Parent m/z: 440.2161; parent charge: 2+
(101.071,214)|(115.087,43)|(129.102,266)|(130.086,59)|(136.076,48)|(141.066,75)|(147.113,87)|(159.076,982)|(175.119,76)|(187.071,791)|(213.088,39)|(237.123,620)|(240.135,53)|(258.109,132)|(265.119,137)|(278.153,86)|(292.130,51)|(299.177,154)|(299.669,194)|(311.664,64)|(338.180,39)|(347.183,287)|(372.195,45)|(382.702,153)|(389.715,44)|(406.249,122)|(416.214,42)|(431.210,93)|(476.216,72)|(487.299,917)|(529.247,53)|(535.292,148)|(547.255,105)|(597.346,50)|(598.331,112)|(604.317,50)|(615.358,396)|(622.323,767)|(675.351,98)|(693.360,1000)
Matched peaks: y1 +K = 147.113, y2 +M = 278.153, y3 +K = 406.249, y4 +E = 535.292, y5 +S = 622.323, y5^2+ = 311.664, y6 +A = 693.360, y6^2+ = 347.183, y7^2+ +A = 382.702, b2 +DA = 187.071, b3 +A = 258.109, y1-18 = 129.102, y1-17 = 130.086, y5-18 = 604.317, y6-18 = 675.351, y6-18^2+ = 338.180, a2 = 159.076, p-18^2+ = 431.210, ASEK internal = 416.214, SEKM internal = 476.216
Candidate: DAASEKMK
Estimated confidence: 99%
Lower-ranked matches: -
PTMs: none; Formula: C35H62N10O14S; Precursor mass error: +1.0 ppm; Explained intensity: 61%; Bond coverage: 7 of 7; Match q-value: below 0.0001; Protein: Late embryogenesis abundant protein (Amuc_0882, B2UQI0); Protein positions: 53-60; Neutral mass: 878.418 Da

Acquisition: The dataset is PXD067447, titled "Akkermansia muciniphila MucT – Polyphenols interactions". The sample was obtained from Akkermansia muciniphila ATCC BAA-835. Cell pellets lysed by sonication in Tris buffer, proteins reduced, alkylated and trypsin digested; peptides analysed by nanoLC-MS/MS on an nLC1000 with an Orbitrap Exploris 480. Conditions of this sample: strain: MucT (ATCC BAA-835); material: cells; medium: basal medium; treatment: vehicle control; time: 21 h. Peptides were produced with trypsin as the protease. The spectra come from Orbitrap Exploris 480, and fragmentation was by HCD.